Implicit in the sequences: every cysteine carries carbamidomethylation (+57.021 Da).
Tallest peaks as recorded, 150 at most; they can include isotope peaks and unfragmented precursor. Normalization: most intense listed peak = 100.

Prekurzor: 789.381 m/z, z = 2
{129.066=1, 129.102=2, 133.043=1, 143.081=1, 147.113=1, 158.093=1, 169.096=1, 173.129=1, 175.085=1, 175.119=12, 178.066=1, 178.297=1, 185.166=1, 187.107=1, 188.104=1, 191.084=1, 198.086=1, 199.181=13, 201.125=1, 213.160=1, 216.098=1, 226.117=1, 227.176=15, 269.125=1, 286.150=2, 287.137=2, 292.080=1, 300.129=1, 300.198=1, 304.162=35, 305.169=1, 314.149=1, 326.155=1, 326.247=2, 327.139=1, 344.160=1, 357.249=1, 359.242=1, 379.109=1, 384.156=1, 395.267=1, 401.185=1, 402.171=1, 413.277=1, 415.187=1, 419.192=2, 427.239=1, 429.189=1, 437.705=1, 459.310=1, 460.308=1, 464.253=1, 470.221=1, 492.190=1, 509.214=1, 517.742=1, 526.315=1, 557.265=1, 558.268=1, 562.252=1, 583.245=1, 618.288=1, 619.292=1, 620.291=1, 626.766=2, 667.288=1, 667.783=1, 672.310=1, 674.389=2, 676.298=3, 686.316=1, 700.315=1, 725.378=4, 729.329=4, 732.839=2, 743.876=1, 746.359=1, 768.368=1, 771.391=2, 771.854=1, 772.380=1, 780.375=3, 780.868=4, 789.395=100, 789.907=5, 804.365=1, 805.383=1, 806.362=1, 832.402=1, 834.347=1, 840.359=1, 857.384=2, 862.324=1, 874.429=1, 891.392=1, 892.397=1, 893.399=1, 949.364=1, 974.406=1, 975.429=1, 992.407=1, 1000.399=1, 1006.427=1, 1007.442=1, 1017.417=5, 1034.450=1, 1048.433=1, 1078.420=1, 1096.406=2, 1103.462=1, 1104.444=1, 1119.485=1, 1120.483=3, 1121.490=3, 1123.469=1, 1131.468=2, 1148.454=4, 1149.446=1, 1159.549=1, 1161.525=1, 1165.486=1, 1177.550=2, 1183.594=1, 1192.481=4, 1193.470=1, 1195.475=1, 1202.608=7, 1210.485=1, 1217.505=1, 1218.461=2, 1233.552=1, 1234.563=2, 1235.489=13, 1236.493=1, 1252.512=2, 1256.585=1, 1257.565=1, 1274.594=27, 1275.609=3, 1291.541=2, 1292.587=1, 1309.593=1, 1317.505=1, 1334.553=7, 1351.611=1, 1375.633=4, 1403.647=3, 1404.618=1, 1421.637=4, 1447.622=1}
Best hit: LLVSMCQGNRDER
Confidence: confident
Alternatives: -
Mods: only the fixed ones; Elemental formula: C62H108N22O22S2; Monoisotopic mass: 1576.7450 Da; Intensity explained: 46%; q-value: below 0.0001; From protein: Annexin A7 (Anxa7, Q07076); Residues: 297-309; Organism: Mus musculus; Precursor neutral mass: 1576.747 Da; Stretches of unproven order: G8-R10
Fragment matches:
| m/z | ion |
|---|---|
| 175.12 | y1 |
| 304.16 | y2 |
| 419.19 | y3 |
| 746.36 | y6 |
| 874.43 | y7 |
| 437.71 | y7++ |
| 1034.45 | y8 |
| 1165.49 | y9 |
| 583.25 | y9++ |
| 1252.51 | y10 |
| 626.77 | y10++ |
| 1351.61 | y11 |
| 676.30 | y11++ |
| 732.84 | y12++ |
| 227.18 | b2 |
| 326.25 | b3 |
| 413.28 | b4 |
| 832.40 | b7 |
| 1274.59 | b11 |
| 1403.65 | b12 |
| 158.09 | y1-NH3 |
| 286.15 | y2-H2O |
| 287.14 | y2-NH3 |
| 401.19 | y3-H2O |
| 402.17 | y3-NH3 |
| 558.27 | y4-NH3 |
| 672.31 | y5-NH3 |
| 729.33 | y6-NH3 |
| 857.38 | y7-NH3 |
| 1017.42 | y8-NH3 |
| 509.21 | y8-NH3++ |
| 1148.45 | y9-NH3 |
| 1235.49 | y10-NH3 |
| 1334.55 | y11-NH3 |
| 667.29 | y11-H2O++ |
| 1447.62 | y12-NH3 |
| 395.27 | b4-H2O |
| 526.32 | b5-H2O |
| 1256.59 | b11-H2O |
| 1257.57 | b11-NH3 |
| 199.18 | a2 |
| 780.38 | precursor-H2O++ |
| 780.87 | precursor-NH3++ |
| 169.10 | internal-VS-H2O |
| 185.17 | internal-LV-CO |
| 187.11 | internal-VS |
| 213.16 | internal-LV |
| 292.08 | internal-MC |
| 300.13 | internal-QGN |
| 379.11 | internal-SMC |
| 133.04 | C(cam) immonium |
| 305.17 | y2 iso1 |
| 1236.49 | y10-NH3 iso1 |
Apparently also in the isolation window: NTQINNSWGQEER (2+), giving b2 216.10, b3 344.16, y5 618.29, y6 804.37, y9 1119.49

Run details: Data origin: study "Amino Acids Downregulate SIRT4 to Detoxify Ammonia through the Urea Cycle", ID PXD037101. The specimen is from Mus musculus. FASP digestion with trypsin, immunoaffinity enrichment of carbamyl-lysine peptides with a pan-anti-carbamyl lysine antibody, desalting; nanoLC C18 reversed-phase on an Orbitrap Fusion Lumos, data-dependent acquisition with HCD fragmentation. Sample conditions: material: liver; extract: carbamyl-lysine peptide immunoenrichment. The digesting enzyme was trypsin. Acquisition details: instrument Orbitrap Fusion Lumos, fragmentation HCD.